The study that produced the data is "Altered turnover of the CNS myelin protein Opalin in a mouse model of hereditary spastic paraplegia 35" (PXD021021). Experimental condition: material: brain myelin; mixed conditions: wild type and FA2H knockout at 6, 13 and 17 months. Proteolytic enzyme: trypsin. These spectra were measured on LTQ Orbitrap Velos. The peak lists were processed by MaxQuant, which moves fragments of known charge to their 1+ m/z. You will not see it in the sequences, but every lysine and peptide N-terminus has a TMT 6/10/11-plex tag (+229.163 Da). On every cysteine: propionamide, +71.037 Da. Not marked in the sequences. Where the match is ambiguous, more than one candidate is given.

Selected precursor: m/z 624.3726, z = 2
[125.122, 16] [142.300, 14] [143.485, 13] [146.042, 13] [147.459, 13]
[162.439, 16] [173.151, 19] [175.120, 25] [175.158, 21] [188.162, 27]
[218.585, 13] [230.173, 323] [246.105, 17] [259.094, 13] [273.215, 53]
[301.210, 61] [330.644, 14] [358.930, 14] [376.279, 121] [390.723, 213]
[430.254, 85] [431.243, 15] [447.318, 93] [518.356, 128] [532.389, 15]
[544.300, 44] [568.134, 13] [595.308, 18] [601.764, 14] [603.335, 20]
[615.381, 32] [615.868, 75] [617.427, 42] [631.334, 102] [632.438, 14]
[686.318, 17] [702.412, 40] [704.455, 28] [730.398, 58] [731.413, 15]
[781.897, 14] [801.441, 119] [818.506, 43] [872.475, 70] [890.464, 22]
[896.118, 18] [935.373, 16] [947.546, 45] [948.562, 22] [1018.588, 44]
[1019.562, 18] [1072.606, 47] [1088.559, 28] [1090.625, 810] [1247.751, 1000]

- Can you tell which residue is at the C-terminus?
  Residue: lysine (K).

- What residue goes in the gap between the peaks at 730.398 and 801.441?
  A gap of 71.043 fits alanine (A), residue mass 71.037.

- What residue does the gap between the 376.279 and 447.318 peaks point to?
  The match is alanine (A): gap 71.039, residue mass 71.037.

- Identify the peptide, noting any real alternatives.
  AENSVAAK (0.99)

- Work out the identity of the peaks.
    230.17 tag ion
  273.22 a1
  301.21 b1
  376.28 y1
  430.25 b2
  447.32 y2
  518.36 y3
  544.30 b3
  603.34 a4
  615.38 precursor-H2O 2+
  615.87 precursor-NH3 2+
  617.43 y4
  631.33 b4
  704.46 y5
  730.40 b5
  801.44 b6
  818.51 y6
  872.48 b7
  947.55 y7
  1247.75 precursor